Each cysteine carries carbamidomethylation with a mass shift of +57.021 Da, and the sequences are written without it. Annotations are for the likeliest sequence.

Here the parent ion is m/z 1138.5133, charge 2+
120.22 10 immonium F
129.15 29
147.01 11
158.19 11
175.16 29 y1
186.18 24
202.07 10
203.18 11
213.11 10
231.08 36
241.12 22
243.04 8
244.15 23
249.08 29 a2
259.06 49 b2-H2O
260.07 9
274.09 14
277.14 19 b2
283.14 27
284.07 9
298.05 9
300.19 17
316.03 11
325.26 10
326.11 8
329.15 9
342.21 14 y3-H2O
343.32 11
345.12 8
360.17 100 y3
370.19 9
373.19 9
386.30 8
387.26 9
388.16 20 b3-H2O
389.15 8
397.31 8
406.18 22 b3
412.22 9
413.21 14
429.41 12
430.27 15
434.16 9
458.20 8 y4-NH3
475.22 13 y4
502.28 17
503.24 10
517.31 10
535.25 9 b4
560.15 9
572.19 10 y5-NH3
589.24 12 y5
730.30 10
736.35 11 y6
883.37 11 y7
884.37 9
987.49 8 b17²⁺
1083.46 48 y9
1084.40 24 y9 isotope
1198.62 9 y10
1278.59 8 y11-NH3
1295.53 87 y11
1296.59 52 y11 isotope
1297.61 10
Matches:
* EFEEFNGKPDSLFFNDGQR - 99%
Molecular formula: C102H142N26O34; Calculated monoisotopic mass: 2275.0182 Da; Error: -2.7 ppm; Share of listed intensity explained: 54%; From protein: Anoctamin-6 (ANO6, Q4KMQ2); Protein positions: 49-67; Neutral mass: 2275.012 Da; Termini: one end was not made by the enzyme; Stretches of unproven order: E1-F2, F5-K8, S11-L12

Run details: The sample comes from Homo sapiens. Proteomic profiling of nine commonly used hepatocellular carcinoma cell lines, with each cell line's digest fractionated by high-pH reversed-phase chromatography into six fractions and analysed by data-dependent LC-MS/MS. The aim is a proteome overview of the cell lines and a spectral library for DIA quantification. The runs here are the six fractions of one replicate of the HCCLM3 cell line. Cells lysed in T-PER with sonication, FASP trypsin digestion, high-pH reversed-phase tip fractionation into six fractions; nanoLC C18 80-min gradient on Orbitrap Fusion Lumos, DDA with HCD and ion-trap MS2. Sample details: run type: fraction series; strain: HCCLM3; material: cultured cells; health: hepatocellular carcinoma; medium: DMEM with 10% fetal bovine serum; extract: whole-cell lysate tryptic peptides, high-pH reversed-phase fractionated; fraction: 3. Digest: trypsin. Dissociation method: HCD. Low-resolution MS/MS; allow 0.5 m/z on fragment masses.